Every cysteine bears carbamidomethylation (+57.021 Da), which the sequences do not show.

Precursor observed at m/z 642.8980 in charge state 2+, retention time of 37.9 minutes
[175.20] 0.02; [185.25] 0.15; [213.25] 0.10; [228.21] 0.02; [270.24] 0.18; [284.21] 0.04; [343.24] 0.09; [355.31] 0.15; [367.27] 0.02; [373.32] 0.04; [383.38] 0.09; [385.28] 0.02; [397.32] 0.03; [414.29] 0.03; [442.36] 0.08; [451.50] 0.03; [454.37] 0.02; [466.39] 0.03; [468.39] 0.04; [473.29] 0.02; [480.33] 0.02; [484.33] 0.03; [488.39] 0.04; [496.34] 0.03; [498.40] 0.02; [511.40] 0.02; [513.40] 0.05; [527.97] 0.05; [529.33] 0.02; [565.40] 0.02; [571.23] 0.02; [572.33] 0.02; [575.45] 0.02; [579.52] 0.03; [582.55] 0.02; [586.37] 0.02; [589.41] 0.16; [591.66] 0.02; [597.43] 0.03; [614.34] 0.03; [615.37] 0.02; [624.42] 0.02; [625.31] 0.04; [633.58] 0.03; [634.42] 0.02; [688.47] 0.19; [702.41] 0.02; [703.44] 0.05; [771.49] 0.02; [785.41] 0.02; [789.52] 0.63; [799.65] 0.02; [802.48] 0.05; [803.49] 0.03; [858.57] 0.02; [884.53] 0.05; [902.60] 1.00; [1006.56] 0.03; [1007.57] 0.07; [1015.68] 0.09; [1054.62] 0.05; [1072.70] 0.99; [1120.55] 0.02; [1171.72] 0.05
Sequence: LVGILTVTDVVR (prob. 0.99)
Calculated monoisotopic mass: 1283.7813 Da; Precursor mass error: +0.1 ppm; Matched intensity: 77%; Bonds covered: 10 of 11; Neutral mass: 1283.781 Da; Order not shown by the fragments: none
Matched peaks:
175.20  y_1
185.25  a_2
213.25  b_2
270.24  b_3
355.31  a_4 or y_3-H2O
373.32  y_3
383.38  b_4
468.39  a_5
488.39  y_4
496.34  b_5
572.33  y_5-NH3
579.52  b_6-H2O
589.41  y_5
597.43  b_6
688.47  y_6
771.49  y_7-H2O
789.52  y_7
884.53  y_8-H2O
902.60  y_8
1015.68  y_9
1054.62  y_10-H2O
1072.70  y_10
1171.72  y_11

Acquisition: Recorded for this sample: run type: fraction series; organism: Candidatus Nanohaloarchaeum antarcticus with Halorubrum lacusprofundi (enrichment co-culture); material: cells (whole cell protein extract); extract: SDS-PAGE gel slice, in-gel trypsin digest; fraction: gel slice below 52 kDa. Enzyme: trypsin. Acquired on Orbitrap Fusion Lumos. Low-resolution MS/MS; allow 0.5 m/z on fragment masses.